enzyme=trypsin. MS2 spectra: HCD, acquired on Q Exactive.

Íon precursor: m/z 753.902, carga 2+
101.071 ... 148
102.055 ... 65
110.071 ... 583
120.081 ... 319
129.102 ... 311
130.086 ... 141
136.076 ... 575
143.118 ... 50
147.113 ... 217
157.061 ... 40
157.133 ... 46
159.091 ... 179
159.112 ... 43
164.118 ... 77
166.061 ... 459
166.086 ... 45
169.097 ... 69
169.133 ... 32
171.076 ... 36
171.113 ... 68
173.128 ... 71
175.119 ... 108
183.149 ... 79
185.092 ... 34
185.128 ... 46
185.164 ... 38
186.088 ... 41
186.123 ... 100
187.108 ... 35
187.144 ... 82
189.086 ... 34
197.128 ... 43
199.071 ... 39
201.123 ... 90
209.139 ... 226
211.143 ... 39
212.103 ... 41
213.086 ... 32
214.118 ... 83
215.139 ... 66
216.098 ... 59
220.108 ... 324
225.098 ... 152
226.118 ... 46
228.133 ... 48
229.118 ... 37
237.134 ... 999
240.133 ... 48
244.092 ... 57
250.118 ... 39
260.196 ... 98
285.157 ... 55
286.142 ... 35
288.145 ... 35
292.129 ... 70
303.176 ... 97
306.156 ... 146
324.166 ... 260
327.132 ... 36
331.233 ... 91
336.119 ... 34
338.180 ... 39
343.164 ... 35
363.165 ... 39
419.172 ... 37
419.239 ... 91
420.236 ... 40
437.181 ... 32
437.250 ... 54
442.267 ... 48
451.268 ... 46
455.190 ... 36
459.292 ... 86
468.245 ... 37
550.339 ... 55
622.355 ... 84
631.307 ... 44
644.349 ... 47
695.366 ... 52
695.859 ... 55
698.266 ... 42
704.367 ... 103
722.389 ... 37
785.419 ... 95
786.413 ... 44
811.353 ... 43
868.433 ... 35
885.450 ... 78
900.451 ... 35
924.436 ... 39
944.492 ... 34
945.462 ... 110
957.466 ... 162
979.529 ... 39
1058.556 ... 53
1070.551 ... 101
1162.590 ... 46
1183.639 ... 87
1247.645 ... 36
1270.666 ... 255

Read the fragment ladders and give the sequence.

The neutral mass of the precursor (m/z 753.902, 2+) is 1505.789 Da.

Here is the y series, read from the C-terminus and starting from water plus a proton (19.018):
y1 147.113: +128.095 = K
y2 260.196: +113.083 = L/I
y3 331.233: +71.037 = A
y4 459.292: +128.059 = Q
y5 622.355: +163.063 = Y
y6 785.419: +163.064 = Y
y7 900.451: +115.032 = D
y8 957.466: +57.015 = G
y9 1070.551: +113.085 = L/I
y10 1183.639: +113.088 = L/I
y11 1270.666: +87.027 = S
Last y -> MH+ (whole peptide): 236.13 = a gap consistent with H + V

Reading from the N-terminal end, the b series starts at a proton (1.007):
b2 237.134: +236.127 = a gap consistent with H + V
b3 324.166: +87.032 = S
b4 437.250: +113.084 = L/I
b5 550.339: +113.089 = L/I
b7 722.389: +172.050 = a gap consistent with D + G
b8 885.450: +163.061 = Y

Putting the steps together: <236.127>SLLGDYYQALK. This is not a full sequence. L is written for L/I.

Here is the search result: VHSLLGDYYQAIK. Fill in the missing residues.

Gap 236.127 -> VH (236.127)
Total: 1505.788 Da calculated, 1505.789 Da from the precursor.

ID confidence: 99%
Fragment ions: imm(Q) (101.071), imm(H) (110.071), y(1)-18 (129.102), y(1)-17 (130.086), imm(Y) (136.076), internal LG-28 (143.118), y(1) (147.113), internal AI-28 (157.133), internal LG (171.113), internal SL-28 (173.128), internal AI (185.128), internal SL (201.123), a(2) (209.139), internal HS (225.098), b(2) (237.134), y(2) (260.196), internal LGD (286.142), internal YQ (292.129), b(3)-18 (306.156), b(3) (324.166), internal YY (327.132), y(3) (331.233), internal GDY (336.119), internal HSL (338.180), internal YQA (363.165), b(4)-18 (419.239), b(4) (437.250), y(4)-17 (442.267), internal HSLL (451.268), internal YYQ (455.190), y(4) (459.292), b(5) (550.339), y(5) (622.355), y(12)-18^2 (695.366), y(12)-17^2 (695.859), y(12)^2 (704.367), b(7) (722.389), y(6) (785.419), b(8) (885.450), y(7) (900.451), y(8) (957.466), y(9) (1070.551), y(10) (1183.639), y(11) (1270.666)